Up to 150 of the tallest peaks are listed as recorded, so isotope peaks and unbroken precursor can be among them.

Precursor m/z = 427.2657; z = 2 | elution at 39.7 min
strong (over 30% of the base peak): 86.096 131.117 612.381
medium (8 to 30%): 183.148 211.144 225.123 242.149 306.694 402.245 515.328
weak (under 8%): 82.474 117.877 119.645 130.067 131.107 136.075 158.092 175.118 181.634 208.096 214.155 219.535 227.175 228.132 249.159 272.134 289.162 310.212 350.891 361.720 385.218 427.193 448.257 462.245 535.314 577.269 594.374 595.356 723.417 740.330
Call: LQPLLNR
Conf.: confident
Other contenders: n/a
PTMs: none
Elemental formula: C38H68N12O10
Monoisotopic mass: 852.5181 Da
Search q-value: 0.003
Observed mass: 852.517 Da
Stretches of unproven order: L1-Q2
Peak identities: 86.096 imm(L/I), 158.092 y_1-NH3, 175.118 y_1, 183.148 internal PL-CO, 211.144 internal PL, 214.155 a_2, 225.123 b_2-NH3, 227.175 internal LL, 228.132 internal LN, 242.149 b_2, 272.134 y_2-NH3, 289.162 y_2, 306.694 y_5²⁺, 385.218 y_3-NH3, 402.245 y_3, 515.328 y_4, 595.356 y_5-NH3, 612.381 y_5, 723.417 y_6-NH3

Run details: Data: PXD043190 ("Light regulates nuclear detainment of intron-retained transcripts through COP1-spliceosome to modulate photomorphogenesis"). The sample was prepared from Arabidopsis thaliana. Sample details: genotype: DCS2 overexpression (YFP tag); treatment: immunoprecipitation bait DCS2 (YFP tag). Digestion enzyme: trypsin. Mass spectrometer Orbitrap Fusion, fragmentation HCD.